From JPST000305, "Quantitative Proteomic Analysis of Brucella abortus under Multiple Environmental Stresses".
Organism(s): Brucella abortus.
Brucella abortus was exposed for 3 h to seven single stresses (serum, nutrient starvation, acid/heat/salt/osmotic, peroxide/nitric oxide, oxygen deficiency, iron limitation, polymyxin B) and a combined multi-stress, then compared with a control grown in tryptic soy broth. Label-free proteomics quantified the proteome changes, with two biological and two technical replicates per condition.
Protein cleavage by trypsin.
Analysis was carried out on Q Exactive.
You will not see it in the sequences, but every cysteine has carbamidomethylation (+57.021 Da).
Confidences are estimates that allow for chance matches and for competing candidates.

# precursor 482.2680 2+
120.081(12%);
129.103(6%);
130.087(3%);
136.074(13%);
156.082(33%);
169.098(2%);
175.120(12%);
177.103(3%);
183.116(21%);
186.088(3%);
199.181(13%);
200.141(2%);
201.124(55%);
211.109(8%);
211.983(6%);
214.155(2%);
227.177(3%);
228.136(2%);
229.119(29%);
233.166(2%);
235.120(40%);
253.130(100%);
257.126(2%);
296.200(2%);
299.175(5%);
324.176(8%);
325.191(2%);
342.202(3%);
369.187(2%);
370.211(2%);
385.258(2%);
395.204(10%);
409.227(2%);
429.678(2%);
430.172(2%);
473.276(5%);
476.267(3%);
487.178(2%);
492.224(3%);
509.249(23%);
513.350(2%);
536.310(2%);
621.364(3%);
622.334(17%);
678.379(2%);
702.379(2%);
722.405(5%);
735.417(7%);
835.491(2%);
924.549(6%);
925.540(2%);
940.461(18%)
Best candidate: EVLLNAAPH
Estimated probability: 99%
Modified residues: none
Molecular formula: C43H70N12O13
Monoisotopic mass: 962.5185 Da
Matched intensity: 63%
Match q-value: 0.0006
Source protein: D-erythritol 1-phosphate dehydrogenase (eryB, Q2YIQ2)
Residues: 75-83
Neutral mass: 962.521 Da
Peptide ends: one end was not made by the enzyme
Residues whose order the peaks leave open: E1-V2, P8-H9
Marked peaks: y_2 (253.130) | y_4 (395.204) | y_5 (509.249) | y_6 (622.334) | y_7 (735.417) | b_2 (229.119) | b_3 (342.202) | y_2-H2O (235.120) | y_5-NH3 (492.224) | b_2-H2O (211.109) | a_2 (201.124) | int. AP (169.098) | int. NA (186.088) | int. LL-CO (199.181) | int. LN-CO (200.141) | int. LL (227.177) | int. LN (228.136) | int. NAA (257.126) | int. LNA (299.175) | int. LNAA (370.211)